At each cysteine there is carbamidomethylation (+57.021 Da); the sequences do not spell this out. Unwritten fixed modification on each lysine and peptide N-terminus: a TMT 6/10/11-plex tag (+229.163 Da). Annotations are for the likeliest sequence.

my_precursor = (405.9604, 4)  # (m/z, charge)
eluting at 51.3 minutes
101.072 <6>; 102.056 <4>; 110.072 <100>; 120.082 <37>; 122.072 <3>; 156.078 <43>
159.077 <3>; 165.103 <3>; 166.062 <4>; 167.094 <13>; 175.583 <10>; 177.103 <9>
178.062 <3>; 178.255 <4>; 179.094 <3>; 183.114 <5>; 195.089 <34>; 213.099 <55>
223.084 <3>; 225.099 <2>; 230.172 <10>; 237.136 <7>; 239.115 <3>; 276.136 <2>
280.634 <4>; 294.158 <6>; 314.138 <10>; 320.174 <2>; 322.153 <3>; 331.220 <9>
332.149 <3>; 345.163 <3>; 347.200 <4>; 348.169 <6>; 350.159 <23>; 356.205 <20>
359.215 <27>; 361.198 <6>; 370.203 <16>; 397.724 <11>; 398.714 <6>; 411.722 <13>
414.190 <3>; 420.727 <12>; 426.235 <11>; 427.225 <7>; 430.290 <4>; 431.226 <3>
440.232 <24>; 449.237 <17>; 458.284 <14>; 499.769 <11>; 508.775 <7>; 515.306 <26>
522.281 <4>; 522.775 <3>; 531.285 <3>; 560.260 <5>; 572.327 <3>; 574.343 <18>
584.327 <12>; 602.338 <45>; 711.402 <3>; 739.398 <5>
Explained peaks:
mz,ion
156.078,y1 +H
213.099,y2 +G
350.159,y3 +H
175.583,y3^2
359.215,b1 +E
458.284,b2 +V
515.306,b3 +G
602.338,b4 +S
739.398,b5 +H
370.203,b5^2
420.727,b6^2 +T
449.237,b7^2 +G
522.775,b8^2 +F
195.089,y2-H2O
332.149,y3-H2O
560.260,y5-NH3
280.634,y5-NH3^2
584.327,b4-H2O
361.198,b5-H2O^2
411.722,b6-H2O^2
440.232,b7-H2O^2
331.220,a1
430.290,a2
574.343,a4
711.402,a5
159.077,int. TG
225.099,int. SH
237.136,int. VH
239.115,int. HT
276.136,int. FQ
294.158,int. VHG
101.072,immonium Q
102.056,immonium E
110.072,immonium H
120.082,immonium F
230.172,whole tag
Best candidate: EVGSHTGFQVHGH, secure, 99%
PTMs: only the fixed ones; Chemical formula: C68[13C]4H106N21[15N]O21; Precursor error: +7.2 ppm; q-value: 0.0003; Taxon: Desulfitobacterium hafniense; Observed mass: 1619.812 Da; Cleavage: one end was not made by the enzyme

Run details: organism=Desulfitobacterium hafniense DCB-2. Conditions of this sample: strain: DCB-2; material: cells; extract: OFF-Gel peptide fraction; fraction: 08. Peptides were generated by digestion with trypsin. Instrument = Orbitrap Fusion Lumos; fragmentation = HCD.